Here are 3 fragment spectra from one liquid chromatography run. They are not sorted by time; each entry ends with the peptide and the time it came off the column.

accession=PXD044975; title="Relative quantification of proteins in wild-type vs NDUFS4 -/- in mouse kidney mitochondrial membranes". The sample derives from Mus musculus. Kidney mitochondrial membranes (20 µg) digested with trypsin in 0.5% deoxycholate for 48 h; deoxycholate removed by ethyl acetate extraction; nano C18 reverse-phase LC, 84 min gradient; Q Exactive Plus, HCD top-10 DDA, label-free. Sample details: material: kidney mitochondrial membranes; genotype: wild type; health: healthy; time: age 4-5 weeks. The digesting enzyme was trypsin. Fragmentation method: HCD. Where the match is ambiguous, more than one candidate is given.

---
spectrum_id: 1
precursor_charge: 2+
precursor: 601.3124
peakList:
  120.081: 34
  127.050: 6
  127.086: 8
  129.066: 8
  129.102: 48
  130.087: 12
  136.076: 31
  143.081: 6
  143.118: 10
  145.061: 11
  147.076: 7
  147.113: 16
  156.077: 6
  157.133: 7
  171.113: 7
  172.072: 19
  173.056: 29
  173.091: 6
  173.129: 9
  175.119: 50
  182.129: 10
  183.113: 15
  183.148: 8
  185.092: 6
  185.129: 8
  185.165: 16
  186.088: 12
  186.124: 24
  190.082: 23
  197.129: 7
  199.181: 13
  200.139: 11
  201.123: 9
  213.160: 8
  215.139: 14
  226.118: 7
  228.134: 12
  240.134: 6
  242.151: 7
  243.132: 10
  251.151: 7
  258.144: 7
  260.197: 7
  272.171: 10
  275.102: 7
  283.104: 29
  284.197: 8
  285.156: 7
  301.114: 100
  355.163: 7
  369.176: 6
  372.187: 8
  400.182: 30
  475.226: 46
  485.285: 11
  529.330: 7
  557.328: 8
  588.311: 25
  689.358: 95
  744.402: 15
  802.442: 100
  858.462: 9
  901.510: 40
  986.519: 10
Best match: DGQVITIGNER
Chance of being right: 99%
Other candidates: n/a
Fragment ions: 143.12 int IG-CO; 145.06 a2; 171.11 int IG; 172.07 int GN; 173.06 b2; 175.12 y1; 185.17 int VI-CO; 186.09 int GQ; 197.13 int IT-H2O; 200.14 int QV-CO; 213.16 int VI; 215.14 int IT; 228.13 int QV; 283.10 b3-H2O; 285.16 int GQV; 301.11 b3; 372.19 a4; 400.18 b4; 475.23 y4; 588.31 y5; 689.36 y6; 802.44 y7; 901.51 y8
Retention time: 27.8 min

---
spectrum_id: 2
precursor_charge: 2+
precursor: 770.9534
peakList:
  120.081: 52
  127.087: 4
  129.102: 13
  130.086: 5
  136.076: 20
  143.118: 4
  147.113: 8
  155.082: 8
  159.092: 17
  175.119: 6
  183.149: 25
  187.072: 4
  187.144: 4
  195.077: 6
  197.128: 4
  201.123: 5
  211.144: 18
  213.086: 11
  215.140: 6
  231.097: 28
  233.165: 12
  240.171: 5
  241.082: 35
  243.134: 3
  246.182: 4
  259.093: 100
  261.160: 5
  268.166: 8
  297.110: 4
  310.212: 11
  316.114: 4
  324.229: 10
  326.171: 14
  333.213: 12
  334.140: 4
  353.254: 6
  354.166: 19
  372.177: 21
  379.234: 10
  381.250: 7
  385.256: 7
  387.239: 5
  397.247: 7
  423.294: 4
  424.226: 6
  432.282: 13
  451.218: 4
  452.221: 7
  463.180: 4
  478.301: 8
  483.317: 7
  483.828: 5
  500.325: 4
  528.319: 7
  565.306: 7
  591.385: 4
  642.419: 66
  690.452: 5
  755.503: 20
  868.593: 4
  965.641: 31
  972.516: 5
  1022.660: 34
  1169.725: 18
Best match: EEIFGPILPIVSVK
Chance of being right: 99%
Other candidates: n/a
Fragment ions: 120.08 imm(F); 127.09 int GP-CO; 129.10 y1-H2O; 130.09 y1-NH3; 147.11 y1; 155.08 int GP; 183.15 int PI-CO; 211.14 int PI; 215.14 int EI-CO; 231.10 a2; 233.17 int IF-CO; 241.08 b2-H2O; 243.13 int EI; 246.18 y2; 259.09 b2; 261.16 int IF; 268.17 int GPI; 310.21 int PIV; 324.23 int PIL; 333.21 y3; 354.17 b3-H2O; 372.18 b3; 381.25 int GPIL; 397.25 int PIVS; 423.29 int LPIV; 432.28 y4; 642.42 y6; 755.50 y7; 868.59 y8; 965.64 y9; 1022.66 y10; 1169.73 y11
Retention time: 60.7 min

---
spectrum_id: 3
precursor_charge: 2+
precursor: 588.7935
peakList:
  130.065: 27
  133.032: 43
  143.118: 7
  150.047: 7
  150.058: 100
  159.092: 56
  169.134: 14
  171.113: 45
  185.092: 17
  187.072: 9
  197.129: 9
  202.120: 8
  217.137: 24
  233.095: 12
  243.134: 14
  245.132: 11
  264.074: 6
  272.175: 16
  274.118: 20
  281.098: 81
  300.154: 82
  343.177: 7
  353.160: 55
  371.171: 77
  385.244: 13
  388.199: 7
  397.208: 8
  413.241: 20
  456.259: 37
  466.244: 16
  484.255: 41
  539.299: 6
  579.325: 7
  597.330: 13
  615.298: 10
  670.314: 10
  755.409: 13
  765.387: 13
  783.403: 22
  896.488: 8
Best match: LGELPSWIMM
Chance of being right: 99%
Other candidates: n/a
Fragment ions: 143.12 a2; 150.06 y1; 159.09 imm(W); 171.11 b2; 185.09 int PS; 187.07 int GE; 217.14 int IM-CO; 243.13 int EL; 245.13 int IM; 274.12 int SW; 281.10 y2; 300.15 b3; 353.16 int PSW-H2O; 371.17 int PSW; 385.24 a4; 397.21 int GELP; 413.24 b4; 484.26 int LPSW; 597.33 b6; 615.30 int PSWIM; 755.41 a7; 765.39 b7-H2O; 783.40 b7; 896.49 b8
Retention time: 70.6 min